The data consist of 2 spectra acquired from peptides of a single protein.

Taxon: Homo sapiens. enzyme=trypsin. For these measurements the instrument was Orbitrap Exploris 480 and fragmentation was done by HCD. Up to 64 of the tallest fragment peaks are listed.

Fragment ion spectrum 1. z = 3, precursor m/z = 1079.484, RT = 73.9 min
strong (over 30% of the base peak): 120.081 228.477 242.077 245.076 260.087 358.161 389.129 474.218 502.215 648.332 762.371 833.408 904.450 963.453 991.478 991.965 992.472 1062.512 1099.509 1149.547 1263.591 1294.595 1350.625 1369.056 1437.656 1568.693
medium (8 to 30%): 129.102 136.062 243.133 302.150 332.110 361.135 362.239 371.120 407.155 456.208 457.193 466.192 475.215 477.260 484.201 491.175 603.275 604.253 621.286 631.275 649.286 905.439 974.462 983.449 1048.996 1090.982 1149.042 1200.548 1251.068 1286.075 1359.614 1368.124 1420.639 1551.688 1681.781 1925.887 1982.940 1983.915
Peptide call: GSDELFSTCVTNGPFIMSSNSASAANGNDSKK (almost certain)
Annotation: imm. F (120.081) | y1-H2O (129.102) | b3-H2O (242.077) | int(EL) (243.133) | int(DE) (245.076) | b3 (260.087) | int(GPF) (302.150) | int(SDE) (332.110) | int(DEL) (358.161) | a4 (361.135) | y3 (362.239) | b4-H2O (371.120) | b4 (389.129) | a5 (474.218) | y4 (477.260) | b5-H2O (484.201) | b5 (502.215) | a6 (621.286) | b6-H2O (631.275) | y6 (648.332) | b6 (649.286) | y7 (762.371) | y8 (833.408) | y9 (904.450) | y19(2+) (963.453) | y10-NH3 (974.462) | y20-NH3(2+) (983.449) | y10 (991.478) | y20(2+) (991.965) | y20(2+) 13C (992.472) | y21(2+) (1048.996) | y11 (1062.512) | y22(2+) (1099.509) | y23(2+) (1149.042) | y12 (1149.547) | y24(2+) (1200.548) | y25(2+) (1251.068) | y13 (1263.591) | y26-NH3(2+) (1286.075) | y26(2+) (1294.595) | y14 (1350.625) | y27-NH3(2+) (1359.614) | y27(2+) (1368.124) | y15-NH3 (1420.639) | y15 (1437.656) | y16 (1568.693) | y17 (1681.781) | y19 (1925.887) | y20 (1982.940)

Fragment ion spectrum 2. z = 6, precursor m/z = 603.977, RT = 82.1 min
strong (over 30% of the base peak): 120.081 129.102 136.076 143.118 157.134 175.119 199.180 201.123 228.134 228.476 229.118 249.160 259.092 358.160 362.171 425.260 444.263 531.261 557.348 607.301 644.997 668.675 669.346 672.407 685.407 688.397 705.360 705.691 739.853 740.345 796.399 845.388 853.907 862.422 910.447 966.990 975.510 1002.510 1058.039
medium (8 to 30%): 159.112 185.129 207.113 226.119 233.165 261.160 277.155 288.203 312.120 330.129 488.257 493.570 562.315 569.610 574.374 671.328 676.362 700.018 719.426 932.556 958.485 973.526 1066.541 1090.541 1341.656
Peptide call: KMALIQMGSVEEAVQALIDLHNHDLGENHHLR (almost certain)
Annotation: int(AL-CO) (157.134) | y1 (175.119) | int(AL) (185.129) | int(VE-CO) (201.123) | int(VQ) (228.134) | int(VE) (229.118) | int(EE) (259.092) | y2 (288.203) | int(EEA-H2O) (312.120) | int(EEA) (330.129) | int(VEE) (358.160) | y3 (425.260) | b4 (444.263) | y8(2+) (488.257) | y12(3+) (493.570) | y13(3+) (531.261) | b5 (557.348) | y4 (562.315) | y14(3+) (569.610) | y15(3+) (607.301) | y16(3+) (644.997) | y17(3+) (668.675) | y11(2+) (671.328) | y5 (676.362) | b6 (685.407) | y12(2+) (739.853) | y13(2+) (796.399) | y14(2+) (853.907) | y7 (862.422) | y15(2+) (910.447) | y8-NH3 (958.485) | y16(2+) (966.990) | y8 (975.510) | y17(2+) (1002.510) | y18-NH3(2+) (1058.039) | y18(2+) (1066.541) | y9 (1090.541)

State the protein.
Polypyrimidine tract-binding protein 1 (PTBP1, P26599).

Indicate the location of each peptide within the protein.
GSDELFSTCVTNGPFIMSSNSASAANGNDSKK (15-46), KMALIQMGSVEEAVQALIDLHNHDLGENHHLR (518-549).

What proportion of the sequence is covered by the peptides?
64 of the 557 residues, or 11%.